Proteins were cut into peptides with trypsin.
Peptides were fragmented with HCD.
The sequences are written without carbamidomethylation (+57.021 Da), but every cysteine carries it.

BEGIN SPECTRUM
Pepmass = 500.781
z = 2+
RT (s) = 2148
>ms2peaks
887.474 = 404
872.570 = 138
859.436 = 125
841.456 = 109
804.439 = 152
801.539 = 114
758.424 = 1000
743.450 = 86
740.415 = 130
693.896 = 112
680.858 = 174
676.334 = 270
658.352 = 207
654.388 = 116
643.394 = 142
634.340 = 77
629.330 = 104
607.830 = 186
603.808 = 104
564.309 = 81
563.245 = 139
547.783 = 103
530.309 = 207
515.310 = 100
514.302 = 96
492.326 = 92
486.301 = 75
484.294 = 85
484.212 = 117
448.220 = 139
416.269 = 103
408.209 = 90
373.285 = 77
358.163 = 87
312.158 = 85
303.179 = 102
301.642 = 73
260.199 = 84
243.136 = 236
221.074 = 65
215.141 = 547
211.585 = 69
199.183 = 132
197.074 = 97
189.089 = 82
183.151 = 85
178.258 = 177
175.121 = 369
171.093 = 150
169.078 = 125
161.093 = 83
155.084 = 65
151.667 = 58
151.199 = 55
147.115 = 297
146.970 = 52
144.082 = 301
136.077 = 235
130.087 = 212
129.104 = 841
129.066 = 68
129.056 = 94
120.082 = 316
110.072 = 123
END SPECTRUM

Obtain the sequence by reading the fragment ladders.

For the precursor at m/z 500.781 in charge state 2+, the neutral mass is 999.547 Da.

y series read C-terminus first; origin at water plus a proton (19.018):
y1 175.121: +156.103 = R
y2 303.179: +128.058 = Q
y3 416.269: +113.090 = L/I
y4 530.309: +114.040 = N
y5 643.394: +113.085 = L/I
y6 758.424: +115.030 = maybe D
y7 887.474: +129.050 = E
Final y -> MH+: 113.08 = L/I

In the b series, reading runs from the N-terminus and begins at a proton (1.007):
b2 243.136: +242.129 = perhaps E + L/I, or K + N (order unknown)
b3 358.163: +115.027 = maybe D

Partial sequence: LE[115.027]LNLQR. Leu and Ile weigh the same, so both are written L.

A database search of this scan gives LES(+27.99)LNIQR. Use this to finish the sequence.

115.027: S(+27.99), 115.027 by calculation
Whole peptide: calculated 999.535 Da, measured 999.547.

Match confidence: 90%
Fragment matches: 175.12 (y1); 303.18 (y2); 416.27 (y3); 530.31 (y4); 643.39 (y5); 758.42 (y6); 887.47 (y7); 243.14 (b2); 358.16 (b3); 740.42 (y6-H2O); 215.14 (a2)